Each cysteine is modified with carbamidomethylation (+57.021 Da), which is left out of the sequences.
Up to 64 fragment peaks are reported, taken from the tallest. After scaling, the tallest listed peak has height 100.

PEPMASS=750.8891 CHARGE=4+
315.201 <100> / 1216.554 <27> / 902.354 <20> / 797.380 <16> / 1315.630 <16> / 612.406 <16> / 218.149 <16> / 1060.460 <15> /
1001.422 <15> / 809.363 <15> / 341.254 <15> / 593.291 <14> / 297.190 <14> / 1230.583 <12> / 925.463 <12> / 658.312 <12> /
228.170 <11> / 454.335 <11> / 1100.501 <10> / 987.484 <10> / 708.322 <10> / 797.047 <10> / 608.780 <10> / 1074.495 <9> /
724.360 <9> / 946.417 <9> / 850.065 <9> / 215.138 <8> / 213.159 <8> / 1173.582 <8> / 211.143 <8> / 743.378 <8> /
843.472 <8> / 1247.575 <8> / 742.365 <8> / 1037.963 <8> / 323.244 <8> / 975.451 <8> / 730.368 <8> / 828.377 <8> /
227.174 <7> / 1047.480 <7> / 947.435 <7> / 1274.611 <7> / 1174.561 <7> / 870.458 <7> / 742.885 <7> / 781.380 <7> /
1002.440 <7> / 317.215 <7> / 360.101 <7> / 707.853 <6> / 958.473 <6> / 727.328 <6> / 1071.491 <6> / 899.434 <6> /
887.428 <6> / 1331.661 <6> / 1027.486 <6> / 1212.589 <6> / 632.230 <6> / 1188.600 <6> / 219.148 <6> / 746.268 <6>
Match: KVIISAPAKN[Deamidated]EDATFVVGVNHTDYDPAK (prob. 80%); or KVIISAPAKNEDATFVVGVNHTDYDPAK picked at isotope +1 (prob. 5%)
A deamidated peptide is hard to tell from a heavier isotope of the unmodified one.
Precursor neutral mass: 2999.527 Da
Peak labels, assuming the first: 218.149 (y2), 315.201 (y3), 593.291 (y5), 708.322 (y6), 809.363 (y7), 946.417 (y8), 1060.460 (y9), 1216.554 (y11), 608.780 (y11^2), 1315.630 (y12), 658.312 (y12^2), 707.853 (y13^2), 781.380 (y14^2), 797.047 (y22^3), 1230.583 (y23^2), 887.428 (y25^3), 228.170 (b2), 341.254 (b3), 454.335 (b4), 612.406 (b6), 297.190 (y3-H2O), 1037.963 (y19-H2O^2), 211.143 (b2-NH3), 323.244 (b3-H2O), 213.159 (int VI), 227.174 (int II), 360.101 (int N[Deamidated]ED), 797.380 (y22^3 M+1)

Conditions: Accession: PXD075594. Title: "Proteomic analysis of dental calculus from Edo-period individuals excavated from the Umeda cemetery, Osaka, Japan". Palaeoproteomic analysis of dental calculus from premodern commoners buried in an urban cemetery, used to identify dietary proteins and assess the accessibility of food items. Calculus from each individual was extracted separately, and EDTA and pellet fractions were analysed by LC-MS/MS alongside bone collagen stable isotope analysis. Conditions of this sample: organism: Homo sapiens; material: dental calculus (archaeological). enzyme=trypsin. Spectra were acquired by HCD fragmentation; the instrument was Q Exactive Plus.